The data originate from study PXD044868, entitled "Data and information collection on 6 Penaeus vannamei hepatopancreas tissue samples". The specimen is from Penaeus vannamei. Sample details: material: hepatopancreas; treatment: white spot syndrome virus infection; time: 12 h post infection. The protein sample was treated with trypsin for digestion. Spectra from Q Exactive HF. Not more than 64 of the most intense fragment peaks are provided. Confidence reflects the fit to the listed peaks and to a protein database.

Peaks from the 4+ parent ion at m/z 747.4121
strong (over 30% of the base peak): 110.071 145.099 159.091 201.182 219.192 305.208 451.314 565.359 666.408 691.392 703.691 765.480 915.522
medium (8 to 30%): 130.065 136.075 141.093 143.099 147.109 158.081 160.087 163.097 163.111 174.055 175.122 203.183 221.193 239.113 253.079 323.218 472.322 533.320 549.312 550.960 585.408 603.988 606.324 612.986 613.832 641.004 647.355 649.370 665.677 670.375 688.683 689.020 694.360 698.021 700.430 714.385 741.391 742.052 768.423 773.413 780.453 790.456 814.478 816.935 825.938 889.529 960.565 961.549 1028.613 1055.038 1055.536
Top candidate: [iTRAQ8plex]-SLADVVAHEISHSWTGNLVTNK[iTRAQ8plex], very high
Modifications: an iTRAQ 8-plex tag on the N-terminus and an iTRAQ 8-plex tag on K22
From protein: Leukotriene A-4 hydrolase (C7M84_005985, A0A3R7M967)
Taxon: Penaeus vannamei
Peak assignments: 451.314 y1 +K[iTRAQ8plex], 565.359 y2 +N, 666.408 y3 +T, 765.480 y4 +V, 691.392 b4, 790.456 b5 +V, 889.529 b6 +V, 960.565 b7 +A, 549.312 b8^2 +H, 613.832 b9^2 +E, 670.375 b10^2 +I, 825.938 b13^2 +SHS, 550.960 b13^3, 612.986 b14^3 +W, 665.677 b16^3 +TG, 1055.038 b17^2 +N, 703.691 b17^3, 741.391 b18^3 +L, 649.370 y3-NH3, 773.413 b12-H2O^2, 816.935 b13-H2O^2, 110.071 imm H, 159.091 imm W, 1055.536 b17^2 M+1